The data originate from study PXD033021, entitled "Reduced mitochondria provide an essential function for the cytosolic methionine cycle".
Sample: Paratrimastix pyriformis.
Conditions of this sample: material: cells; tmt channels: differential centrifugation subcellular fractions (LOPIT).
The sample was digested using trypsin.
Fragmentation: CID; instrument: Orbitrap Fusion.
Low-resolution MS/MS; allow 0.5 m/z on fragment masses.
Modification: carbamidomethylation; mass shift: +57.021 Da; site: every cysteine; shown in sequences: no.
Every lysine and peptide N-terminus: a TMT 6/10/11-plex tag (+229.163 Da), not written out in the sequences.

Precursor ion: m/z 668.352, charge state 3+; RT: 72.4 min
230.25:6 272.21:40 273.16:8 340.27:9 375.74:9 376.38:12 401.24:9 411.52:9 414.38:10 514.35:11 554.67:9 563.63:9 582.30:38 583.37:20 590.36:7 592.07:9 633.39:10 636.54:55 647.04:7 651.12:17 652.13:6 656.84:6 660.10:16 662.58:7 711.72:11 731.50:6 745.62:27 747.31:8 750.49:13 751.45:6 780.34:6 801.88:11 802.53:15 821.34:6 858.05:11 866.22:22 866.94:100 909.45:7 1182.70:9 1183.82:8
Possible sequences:
* ALPAPAAGSEEEHIEPR (confidence 99%)
Modifications: only the fixed ones
Molecular formula: C84[13C]4H140N23[15N]O29
Intensity explained: 43%
Backbone bonds with an ion: 12 of 16
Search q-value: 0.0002
Protein match: Linear gramicidin synthase subunit C (PAPYR_2616, A0ABQ8UQN4)
Protein's organism: Paratrimastix pyriformis
Observed mass: 2002.034 Da
Order not fixed by the main ion series: A1-L2, S9-E10, E12-H13, P16-R17
Peak assignments: y2 at 272.21 | b5^2 at 340.27 | y3 at 401.24 | b7^2 at 411.52 | b2 at 414.38 | y4 at 514.35 | y9^2 at 563.63 | b4 at 582.30 | y10^2 at 592.07 | y5-H2O at 633.39 | y13^2 at 711.72 | b13^2 at 745.62 | y14^2 at 747.31 | b6 at 750.49 | b6 isotope at 751.45 | y6 at 780.34 | b14^2 at 801.88 | y7 at 909.45 | y10 at 1182.70 | y10 isotope at 1183.82